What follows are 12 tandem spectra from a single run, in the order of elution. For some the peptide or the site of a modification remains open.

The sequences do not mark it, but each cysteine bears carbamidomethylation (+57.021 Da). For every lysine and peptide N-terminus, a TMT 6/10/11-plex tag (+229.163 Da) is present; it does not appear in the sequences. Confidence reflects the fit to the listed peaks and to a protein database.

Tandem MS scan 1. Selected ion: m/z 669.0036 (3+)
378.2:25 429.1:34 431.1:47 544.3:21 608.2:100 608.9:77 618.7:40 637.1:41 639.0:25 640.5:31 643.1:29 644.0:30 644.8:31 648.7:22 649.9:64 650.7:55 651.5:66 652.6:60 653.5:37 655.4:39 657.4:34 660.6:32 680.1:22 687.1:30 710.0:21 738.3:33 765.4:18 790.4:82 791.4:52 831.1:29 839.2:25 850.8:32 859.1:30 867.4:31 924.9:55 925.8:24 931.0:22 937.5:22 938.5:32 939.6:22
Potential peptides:
* DSGEGDFLAEGGGVRGPR | 0.75
Annotation: 378.2 -> y_8++, 608.2 -> y_12++, 790.4 -> b_6, 791.4 -> b_6 isotope, 831.1 -> y_17++, 839.2 -> b_15++, 867.4 -> b_16++, 937.5 -> b_7

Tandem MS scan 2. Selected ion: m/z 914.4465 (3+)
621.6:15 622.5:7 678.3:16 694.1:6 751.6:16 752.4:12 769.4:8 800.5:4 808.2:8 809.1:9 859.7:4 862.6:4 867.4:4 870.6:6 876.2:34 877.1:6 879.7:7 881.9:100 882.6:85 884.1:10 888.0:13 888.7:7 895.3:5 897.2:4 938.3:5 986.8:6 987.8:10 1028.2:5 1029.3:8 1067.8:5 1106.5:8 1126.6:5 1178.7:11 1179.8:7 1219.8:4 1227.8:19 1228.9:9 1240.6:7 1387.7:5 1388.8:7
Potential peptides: no peptide assigned

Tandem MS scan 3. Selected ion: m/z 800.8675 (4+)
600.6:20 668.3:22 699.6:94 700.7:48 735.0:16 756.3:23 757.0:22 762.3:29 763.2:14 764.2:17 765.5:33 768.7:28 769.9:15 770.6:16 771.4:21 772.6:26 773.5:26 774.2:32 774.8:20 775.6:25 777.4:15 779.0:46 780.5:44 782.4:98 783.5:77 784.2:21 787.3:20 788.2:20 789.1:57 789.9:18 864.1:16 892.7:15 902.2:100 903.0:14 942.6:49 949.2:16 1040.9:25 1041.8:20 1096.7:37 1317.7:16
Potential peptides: none found

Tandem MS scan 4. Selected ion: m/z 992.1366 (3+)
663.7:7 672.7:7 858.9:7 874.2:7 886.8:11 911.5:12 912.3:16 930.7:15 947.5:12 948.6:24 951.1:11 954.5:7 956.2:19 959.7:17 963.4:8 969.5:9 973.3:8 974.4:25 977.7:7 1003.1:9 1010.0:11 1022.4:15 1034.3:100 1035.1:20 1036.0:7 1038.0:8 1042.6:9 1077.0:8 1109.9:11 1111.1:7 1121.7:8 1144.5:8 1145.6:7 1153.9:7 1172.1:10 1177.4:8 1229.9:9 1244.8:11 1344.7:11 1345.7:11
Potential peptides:
* AVLEEDEEVTEEAEMEPEDKGH via the M+1 peak | 0.60
Annotation: 858.9 -> y_20+++, 911.5 -> y_6, 1144.5 -> b_8, 1344.7 -> b_10, 1345.7 -> b_10 isotope

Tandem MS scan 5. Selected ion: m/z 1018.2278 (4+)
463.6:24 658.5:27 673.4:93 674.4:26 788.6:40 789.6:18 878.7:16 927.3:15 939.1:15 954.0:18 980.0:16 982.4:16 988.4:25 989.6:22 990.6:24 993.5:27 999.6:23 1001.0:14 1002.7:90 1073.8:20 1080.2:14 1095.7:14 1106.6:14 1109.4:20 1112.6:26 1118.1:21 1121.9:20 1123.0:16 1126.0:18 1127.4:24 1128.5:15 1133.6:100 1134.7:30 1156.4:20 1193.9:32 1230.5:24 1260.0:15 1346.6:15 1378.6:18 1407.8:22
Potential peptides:
* DPDERPTFEYIQSFLEDYFTATEPQYQPGENL via the M+1 peak | 0.60
Annotation: 1156.4 -> b_17++ or y_10-H2O, 1346.6 -> y_12

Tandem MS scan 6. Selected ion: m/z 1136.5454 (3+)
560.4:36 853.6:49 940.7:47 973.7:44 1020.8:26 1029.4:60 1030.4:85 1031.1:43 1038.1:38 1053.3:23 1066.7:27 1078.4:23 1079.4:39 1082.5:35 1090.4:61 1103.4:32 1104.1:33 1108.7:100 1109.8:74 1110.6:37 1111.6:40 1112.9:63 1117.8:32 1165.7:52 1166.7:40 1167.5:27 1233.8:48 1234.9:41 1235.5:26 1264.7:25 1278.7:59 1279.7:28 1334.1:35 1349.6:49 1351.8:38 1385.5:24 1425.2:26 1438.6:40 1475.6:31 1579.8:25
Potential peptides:
* TQTPPVSPAPQPTEERLPSSPVY[Phospho]EDAASF | 0.75
* TQTPPVSPAPQPTEERLPSS[Phospho]PVYEDAASF | 0.05
Localization is not certain.
Taxon: Homo sapiens
Annotation for the first candidate: 560.4 -> b_3, 853.6 -> b_6, 940.7 -> b_7, 973.7 -> b_16++, 1030.4 -> b_17++, 1038.1 -> y_18++, 1078.4 -> y_9, 1108.7 -> b_9, 1109.8 -> b_9 isotope, 1165.7 -> b_20++, 1235.5 -> y_11-NH3, 1349.6 -> y_12, 1385.5 -> b_23++, 1425.2 -> y_26++, 1475.6 -> y_27++

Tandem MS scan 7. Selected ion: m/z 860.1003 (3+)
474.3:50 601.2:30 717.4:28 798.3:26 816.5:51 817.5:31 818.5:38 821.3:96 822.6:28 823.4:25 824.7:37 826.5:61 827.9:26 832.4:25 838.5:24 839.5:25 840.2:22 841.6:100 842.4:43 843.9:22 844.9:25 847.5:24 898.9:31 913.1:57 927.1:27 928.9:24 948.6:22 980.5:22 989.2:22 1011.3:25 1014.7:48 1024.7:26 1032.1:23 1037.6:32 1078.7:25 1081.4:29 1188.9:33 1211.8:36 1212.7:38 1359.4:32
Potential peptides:
* ELESQISELQEDLESERASR via the M+1 peak | 0.60
Annotation: 474.3 -> y_8++, 601.2 -> b_3, 798.3 -> b_5-H2O, 816.5 -> b_5, 817.5 -> b_5 isotope, 824.7 -> y_14++, 989.2 -> y_17++

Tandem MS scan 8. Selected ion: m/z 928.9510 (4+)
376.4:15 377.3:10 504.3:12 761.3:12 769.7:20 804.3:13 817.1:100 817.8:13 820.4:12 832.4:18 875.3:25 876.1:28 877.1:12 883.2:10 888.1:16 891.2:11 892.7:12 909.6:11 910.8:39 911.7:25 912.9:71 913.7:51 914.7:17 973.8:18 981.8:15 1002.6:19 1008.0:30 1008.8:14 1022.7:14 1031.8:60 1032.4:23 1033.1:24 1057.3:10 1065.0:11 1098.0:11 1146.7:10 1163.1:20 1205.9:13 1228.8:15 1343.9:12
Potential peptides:
* GSNSGM[Oxidation]DSNIDLTIVEDEEEESVALEQAQK via the M+1 peak | 0.55
Annotation: 376.4 -> y_1, 504.3 -> y_2, 832.4 -> y_5, 1022.7 -> y_16-H2O++, 1031.8 -> y_16++

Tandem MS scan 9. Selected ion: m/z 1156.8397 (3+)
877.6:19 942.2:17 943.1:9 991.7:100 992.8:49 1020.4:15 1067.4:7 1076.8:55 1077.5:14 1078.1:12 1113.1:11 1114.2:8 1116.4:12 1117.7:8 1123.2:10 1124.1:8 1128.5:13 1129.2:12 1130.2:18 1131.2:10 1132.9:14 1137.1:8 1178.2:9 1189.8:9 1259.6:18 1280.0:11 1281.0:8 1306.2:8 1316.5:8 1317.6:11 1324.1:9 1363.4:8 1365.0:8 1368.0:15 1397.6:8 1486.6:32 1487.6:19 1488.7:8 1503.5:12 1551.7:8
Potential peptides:
* EDMAALEKDYEEVGIDSYEDEDEGEE via the M+1 peak | 0.60
Annotation: 877.6 -> b_11++, 942.2 -> b_12++, 991.7 -> b_13++, 1020.4 -> b_14++, 1076.8 -> b_15++, 1316.5 -> y_11, 1324.1 -> b_19++, 1486.6 -> y_13, 1487.6 -> y_13 isotope, 1503.5 -> b_22++

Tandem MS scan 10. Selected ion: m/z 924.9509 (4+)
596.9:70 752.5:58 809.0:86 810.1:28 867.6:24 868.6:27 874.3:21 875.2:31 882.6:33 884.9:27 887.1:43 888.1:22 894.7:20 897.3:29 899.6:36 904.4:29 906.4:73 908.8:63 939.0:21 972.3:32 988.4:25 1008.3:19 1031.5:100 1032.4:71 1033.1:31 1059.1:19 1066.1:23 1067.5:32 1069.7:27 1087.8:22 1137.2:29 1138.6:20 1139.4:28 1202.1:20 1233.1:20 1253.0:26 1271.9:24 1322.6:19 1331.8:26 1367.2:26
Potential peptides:
* GSNSGMDSNIDLTIVEDEEEESVALEQAQK via the M+1 peak | 0.55
Annotation: 867.6 -> b_15++, 1031.5 -> y_16++, 1138.6 -> y_18++, 1253.0 -> y_20++, 1331.8 -> y_10, 1367.2 -> b_24-H2O++

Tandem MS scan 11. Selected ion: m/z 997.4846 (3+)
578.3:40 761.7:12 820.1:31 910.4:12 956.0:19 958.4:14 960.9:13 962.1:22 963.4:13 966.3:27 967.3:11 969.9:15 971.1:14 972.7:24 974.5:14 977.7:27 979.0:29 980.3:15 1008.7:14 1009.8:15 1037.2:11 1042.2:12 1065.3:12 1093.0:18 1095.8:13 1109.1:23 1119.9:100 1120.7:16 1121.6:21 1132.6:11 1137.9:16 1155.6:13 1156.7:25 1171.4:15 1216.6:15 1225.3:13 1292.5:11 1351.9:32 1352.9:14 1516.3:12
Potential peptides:
* EDPIY[Phospho]DEPEGLAPVPPQGLYDLPR via the M+1 peak | 0.60
Annotation: 578.3 -> y_10++, 820.1 -> b_12++, 910.4 -> y_17++ or b_5-NH3, 966.3 -> b_15++ or y_18-NH3++, 974.5 -> y_18++, 1155.6 -> y_10, 1171.4 -> b_7, 1351.9 -> y_12, 1352.9 -> y_12 isotope

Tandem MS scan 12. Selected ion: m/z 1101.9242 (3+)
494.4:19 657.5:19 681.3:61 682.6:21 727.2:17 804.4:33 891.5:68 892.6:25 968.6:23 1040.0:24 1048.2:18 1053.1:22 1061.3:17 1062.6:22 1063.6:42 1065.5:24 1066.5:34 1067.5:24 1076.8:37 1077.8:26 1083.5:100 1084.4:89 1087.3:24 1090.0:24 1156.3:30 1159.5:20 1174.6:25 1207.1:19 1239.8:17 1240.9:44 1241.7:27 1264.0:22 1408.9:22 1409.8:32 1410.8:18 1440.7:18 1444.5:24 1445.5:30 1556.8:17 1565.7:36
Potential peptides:
* NAQIGIAMLVSVGNLEEAGESVSFQLQIR via the M+1 peak | 0.45
* N[Deamidated]AQIGIAMLVSVGNLEEAGESVSFQLQIR | 0.10
* NAQIGIAMLVSVGN[Deamidated]LEEAGESVSFQLQIR | 0.10
* NAQ[Deamidated]IGIAMLVSVGNLEEAGESVSFQLQIR | 0.05
Annotation for the first candidate: 657.5 -> y_5, 804.4 -> y_6, 891.5 -> y_7, 892.6 -> y_7 isotope, 1207.1 -> b_22++, 1240.9 -> b_10, 1241.7 -> b_10 isotope, 1408.9 -> b_12-H2O, 1409.8 -> b_12-NH3, 1410.8 -> b_12-NH3 isotope, 1444.5 -> b_26++

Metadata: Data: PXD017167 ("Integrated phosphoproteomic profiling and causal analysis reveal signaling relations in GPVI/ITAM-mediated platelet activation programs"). Sample source (organism): Homo sapiens. Experimental condition: material: washed platelets; clinical group: healthy; extract: phosphotyrosine immunoaffinity enriched peptides. The sample was digested using trypsin. Fragmentation by CID; spectra measured on Orbitrap Fusion ETD. Expect fragment mass errors of up to 0.5 m/z.